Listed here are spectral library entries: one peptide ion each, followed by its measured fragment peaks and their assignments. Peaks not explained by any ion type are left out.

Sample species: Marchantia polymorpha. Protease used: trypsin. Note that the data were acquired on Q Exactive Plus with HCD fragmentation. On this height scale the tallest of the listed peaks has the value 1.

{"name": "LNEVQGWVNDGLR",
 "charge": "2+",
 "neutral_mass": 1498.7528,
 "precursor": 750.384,
 "mz": [175.12, 200.14, 211.11, 228.13, 244.09, 339.17, 340.15, 343.16, 345.22, 357.18, 428.25, 439.21, 456.24, 574.29, 673.36, 859.44, 916.46, 1026.50, 1027.50, 1044.52, 1143.59, 1272.63],
 "i": [0.17, 0.09, 0.15, 0.59, 0.18, 0.08, 0.14, 0.15, 0.36, 0.83, 0.07, 0.08, 0.14, 0.23, 0.37, 0.21, 1.00, 0.08, 0.22, 0.94, 0.35, 0.15],
 "ion": ["y1", "a2", "b2-NH3", "b2", "int NE", "b3-H2O", "b3-NH3", "int NEV", "y3", "b3", "a4", "b4-NH3", "b4", "y5", "y6", "y7", "y8", "y9-H2O", "y9-NH3", "y9", "y10", "y11"]}
Estimated probability: 99%